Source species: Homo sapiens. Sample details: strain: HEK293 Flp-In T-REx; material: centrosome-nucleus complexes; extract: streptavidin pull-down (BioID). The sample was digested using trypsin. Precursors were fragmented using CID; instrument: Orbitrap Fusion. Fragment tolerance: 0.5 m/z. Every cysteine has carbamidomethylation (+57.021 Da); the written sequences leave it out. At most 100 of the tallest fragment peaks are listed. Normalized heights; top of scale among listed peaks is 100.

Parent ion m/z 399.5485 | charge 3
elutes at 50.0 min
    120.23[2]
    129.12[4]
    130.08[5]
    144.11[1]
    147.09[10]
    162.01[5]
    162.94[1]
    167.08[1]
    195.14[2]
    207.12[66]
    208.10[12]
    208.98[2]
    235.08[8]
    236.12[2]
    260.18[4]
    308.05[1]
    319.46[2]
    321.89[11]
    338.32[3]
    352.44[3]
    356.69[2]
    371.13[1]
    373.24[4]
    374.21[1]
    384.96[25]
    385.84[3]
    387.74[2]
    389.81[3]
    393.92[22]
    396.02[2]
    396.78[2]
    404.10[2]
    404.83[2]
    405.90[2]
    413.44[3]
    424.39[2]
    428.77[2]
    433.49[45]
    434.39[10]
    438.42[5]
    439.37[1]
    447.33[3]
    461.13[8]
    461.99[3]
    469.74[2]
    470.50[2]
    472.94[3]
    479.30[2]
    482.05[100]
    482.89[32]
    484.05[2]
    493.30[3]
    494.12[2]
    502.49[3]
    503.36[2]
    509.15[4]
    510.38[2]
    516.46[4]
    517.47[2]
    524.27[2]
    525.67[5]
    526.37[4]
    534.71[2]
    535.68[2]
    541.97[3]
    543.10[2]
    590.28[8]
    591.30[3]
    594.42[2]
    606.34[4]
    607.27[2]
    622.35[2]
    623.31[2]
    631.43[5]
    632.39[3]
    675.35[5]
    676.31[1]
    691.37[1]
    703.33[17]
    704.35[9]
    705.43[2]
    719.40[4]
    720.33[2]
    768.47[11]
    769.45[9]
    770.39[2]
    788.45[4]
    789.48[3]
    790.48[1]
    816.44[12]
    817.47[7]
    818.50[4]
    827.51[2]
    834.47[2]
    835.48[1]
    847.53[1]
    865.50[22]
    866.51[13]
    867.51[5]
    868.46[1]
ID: SFPPHEELLK (prob. 0.99)
Chemical formula: C56H85N13O16; Calculated mass: 1195.6237 Da; Precursor mass error: -0.0 ppm; Backbone bonds with an ion: 7 of 9; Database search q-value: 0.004; From protein: Kinectin (KTN1, Q86UP2); Taxon: Homo sapiens; Observed mass: 1195.624 Da
Fragment matches: 147.09: y1 | 260.18: y2 | 373.24: y3 | 631.43: y5 | 768.47: y6 | 384.96: y6^2 | 865.50: y7 | 433.49: y7^2 | 482.05: y8^2 | 321.89: y8^3 | 235.08: b2 | 129.12: y1-H2O | 130.08: y1-NH3 | 207.12: a2 | 393.92: precursor-H2O^3 | 374.21: y3 13C | 632.39: y5 13C | 866.51: y7 13C